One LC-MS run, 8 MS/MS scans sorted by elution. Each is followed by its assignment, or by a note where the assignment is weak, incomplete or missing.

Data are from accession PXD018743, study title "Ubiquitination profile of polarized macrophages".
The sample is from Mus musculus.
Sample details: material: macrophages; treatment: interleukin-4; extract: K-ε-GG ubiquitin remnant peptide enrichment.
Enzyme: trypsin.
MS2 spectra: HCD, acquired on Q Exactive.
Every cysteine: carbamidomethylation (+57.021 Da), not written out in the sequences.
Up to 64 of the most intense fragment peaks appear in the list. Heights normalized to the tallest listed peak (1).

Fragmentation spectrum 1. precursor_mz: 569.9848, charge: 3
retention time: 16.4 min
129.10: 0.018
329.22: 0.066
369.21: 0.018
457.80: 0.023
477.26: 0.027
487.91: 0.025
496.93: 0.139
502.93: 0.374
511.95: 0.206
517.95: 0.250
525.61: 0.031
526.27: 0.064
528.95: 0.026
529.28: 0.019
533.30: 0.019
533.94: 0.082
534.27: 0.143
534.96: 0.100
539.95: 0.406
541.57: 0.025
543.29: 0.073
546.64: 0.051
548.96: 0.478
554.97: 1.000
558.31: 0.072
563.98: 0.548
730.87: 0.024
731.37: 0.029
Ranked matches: no confident match
Precursor neutral mass: 1706.933 Da

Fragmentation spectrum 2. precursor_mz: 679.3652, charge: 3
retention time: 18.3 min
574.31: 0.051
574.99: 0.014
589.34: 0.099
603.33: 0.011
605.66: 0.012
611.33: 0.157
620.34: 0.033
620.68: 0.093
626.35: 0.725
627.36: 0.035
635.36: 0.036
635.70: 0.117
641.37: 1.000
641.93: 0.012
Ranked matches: unassigned
Precursor neutral mass: 2035.074 Da

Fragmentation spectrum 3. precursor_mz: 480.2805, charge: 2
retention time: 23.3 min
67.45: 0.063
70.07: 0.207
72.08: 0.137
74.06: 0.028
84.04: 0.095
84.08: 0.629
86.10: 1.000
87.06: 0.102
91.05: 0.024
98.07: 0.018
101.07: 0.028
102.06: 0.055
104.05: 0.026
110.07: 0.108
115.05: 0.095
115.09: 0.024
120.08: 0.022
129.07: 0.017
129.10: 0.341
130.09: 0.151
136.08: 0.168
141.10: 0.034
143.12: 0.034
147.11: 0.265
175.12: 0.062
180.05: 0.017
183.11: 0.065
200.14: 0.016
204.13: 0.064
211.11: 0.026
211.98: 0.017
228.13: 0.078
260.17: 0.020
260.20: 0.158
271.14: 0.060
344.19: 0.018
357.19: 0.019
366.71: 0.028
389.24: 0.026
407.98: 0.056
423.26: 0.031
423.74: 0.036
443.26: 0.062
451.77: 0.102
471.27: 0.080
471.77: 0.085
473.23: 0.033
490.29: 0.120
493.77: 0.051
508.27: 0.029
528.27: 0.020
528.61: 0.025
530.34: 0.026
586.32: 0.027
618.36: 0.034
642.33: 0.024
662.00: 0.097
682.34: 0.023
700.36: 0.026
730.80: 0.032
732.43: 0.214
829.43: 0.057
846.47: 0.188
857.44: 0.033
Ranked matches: {"LNK(gg)TELK": "95%"}
Mods: a diglycine remnant of ubiquitin on K3; Formula: C41H74N12O14; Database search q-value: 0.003; Precursor neutral mass: 958.546 Da; Residues whose order the peaks leave open: none
Annotated peaks:
imm(T): 74.06
imm(E-H2O): 84.04
imm(K-NH3): 84.08
imm(L/I): 86.10
imm(N): 87.06
imm(E): 102.06
y1-H2O: 129.10
y1-NH3: 130.09
y1: 147.11
a2: 200.14
b2-NH3: 211.11
b2: 228.13
y2: 260.20
int. NK(gg): 357.19
y5(2+): 366.71
y3: 389.24
y6(2+): 423.74
prec-H2O(2+): 471.27
prec-NH3(2+): 471.77
int. K(gg)TE: 473.23
y4: 490.29
b5-H2O: 682.34
b5: 700.36
y5: 732.43
y6-NH3: 829.43
y6: 846.47

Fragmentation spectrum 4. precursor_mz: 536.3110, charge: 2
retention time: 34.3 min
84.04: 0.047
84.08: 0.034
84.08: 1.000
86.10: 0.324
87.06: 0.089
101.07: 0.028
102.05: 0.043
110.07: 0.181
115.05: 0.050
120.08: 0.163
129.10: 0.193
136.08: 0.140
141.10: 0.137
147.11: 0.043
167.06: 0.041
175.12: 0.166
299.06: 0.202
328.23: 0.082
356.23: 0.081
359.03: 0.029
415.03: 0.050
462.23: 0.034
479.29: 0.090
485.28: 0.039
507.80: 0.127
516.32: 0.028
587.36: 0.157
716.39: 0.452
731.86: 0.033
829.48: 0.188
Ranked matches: {"K(gg)LEAEIVR": "90%"}
Mods: a diglycine remnant of ubiquitin on K1; Formula: C46H82N14O15; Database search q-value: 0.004; Precursor neutral mass: 1070.607 Da; Residues whose order the peaks leave open: E5-V7
Annotated peaks:
imm(E-H2O): 84.04
imm(L/I): 86.10
imm(E): 102.05
y1: 175.12
a2: 328.23
b2: 356.23
b3: 485.28
y4: 516.32
y5: 587.36
y6: 716.39
y7: 829.48

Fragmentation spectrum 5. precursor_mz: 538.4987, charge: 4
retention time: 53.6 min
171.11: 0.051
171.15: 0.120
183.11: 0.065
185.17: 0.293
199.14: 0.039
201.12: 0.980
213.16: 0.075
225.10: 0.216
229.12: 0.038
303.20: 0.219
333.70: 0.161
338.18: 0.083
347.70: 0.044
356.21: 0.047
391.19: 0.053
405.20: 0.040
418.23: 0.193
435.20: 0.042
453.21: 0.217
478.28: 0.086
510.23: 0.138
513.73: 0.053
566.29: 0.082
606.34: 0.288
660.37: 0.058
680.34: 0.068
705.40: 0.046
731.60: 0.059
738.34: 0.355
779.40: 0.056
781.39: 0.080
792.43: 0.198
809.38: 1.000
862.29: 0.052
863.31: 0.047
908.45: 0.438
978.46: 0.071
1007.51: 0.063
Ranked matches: unknown
Precursor neutral mass: 2149.966 Da

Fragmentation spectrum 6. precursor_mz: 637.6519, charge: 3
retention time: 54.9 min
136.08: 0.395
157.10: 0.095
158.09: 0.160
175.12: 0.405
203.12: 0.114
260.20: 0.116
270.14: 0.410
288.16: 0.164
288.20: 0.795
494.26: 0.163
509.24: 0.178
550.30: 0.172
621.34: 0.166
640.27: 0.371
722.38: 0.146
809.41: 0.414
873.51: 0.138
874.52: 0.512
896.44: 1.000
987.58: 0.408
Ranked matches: {"NACK(gg)AVGSISSTAFDIR": "90%"}
Mods: a diglycine remnant of ubiquitin on K4; Formula: C79H131N25O28S; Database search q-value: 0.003; Precursor neutral mass: 1909.934 Da; Residues whose order the peaks leave open: N1-I9, F14-D15
Annotated peaks:
int. VG: 157.10
a2: 158.09
y1: 175.12
int. SIS-H2O: 270.14
int. SIS: 288.16
y2: 288.20
y4: 550.30
y5: 621.34
y6: 722.38
y7: 809.41
y8: 896.44

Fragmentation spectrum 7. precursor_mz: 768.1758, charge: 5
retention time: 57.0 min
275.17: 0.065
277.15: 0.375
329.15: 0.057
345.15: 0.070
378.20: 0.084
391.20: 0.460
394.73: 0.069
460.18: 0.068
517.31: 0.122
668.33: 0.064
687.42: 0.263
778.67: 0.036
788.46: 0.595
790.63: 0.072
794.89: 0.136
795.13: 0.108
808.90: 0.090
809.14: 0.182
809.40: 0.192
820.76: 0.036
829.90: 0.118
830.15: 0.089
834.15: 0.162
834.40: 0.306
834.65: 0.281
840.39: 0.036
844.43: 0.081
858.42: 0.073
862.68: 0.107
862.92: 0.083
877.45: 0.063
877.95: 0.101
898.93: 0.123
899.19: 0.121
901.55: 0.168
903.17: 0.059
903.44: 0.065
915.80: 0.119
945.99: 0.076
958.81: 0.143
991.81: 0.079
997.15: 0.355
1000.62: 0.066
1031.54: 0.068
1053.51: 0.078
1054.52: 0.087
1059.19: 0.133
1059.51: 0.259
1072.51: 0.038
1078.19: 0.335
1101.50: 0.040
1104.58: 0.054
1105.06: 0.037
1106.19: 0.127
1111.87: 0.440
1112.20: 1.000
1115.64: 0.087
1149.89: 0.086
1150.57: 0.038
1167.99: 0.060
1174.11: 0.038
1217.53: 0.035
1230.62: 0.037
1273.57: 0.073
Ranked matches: not identified
Precursor neutral mass: 3835.843 Da

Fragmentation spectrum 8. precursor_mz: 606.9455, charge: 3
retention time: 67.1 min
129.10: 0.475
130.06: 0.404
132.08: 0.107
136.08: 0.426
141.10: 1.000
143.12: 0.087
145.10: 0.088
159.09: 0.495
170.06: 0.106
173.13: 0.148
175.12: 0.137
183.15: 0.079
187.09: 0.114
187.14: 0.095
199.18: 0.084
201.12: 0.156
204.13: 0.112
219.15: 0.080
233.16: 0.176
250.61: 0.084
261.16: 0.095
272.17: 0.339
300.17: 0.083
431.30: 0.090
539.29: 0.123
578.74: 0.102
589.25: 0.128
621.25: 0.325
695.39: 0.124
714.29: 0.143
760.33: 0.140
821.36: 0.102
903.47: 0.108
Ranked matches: no reliable match
Precursor neutral mass: 1817.815 Da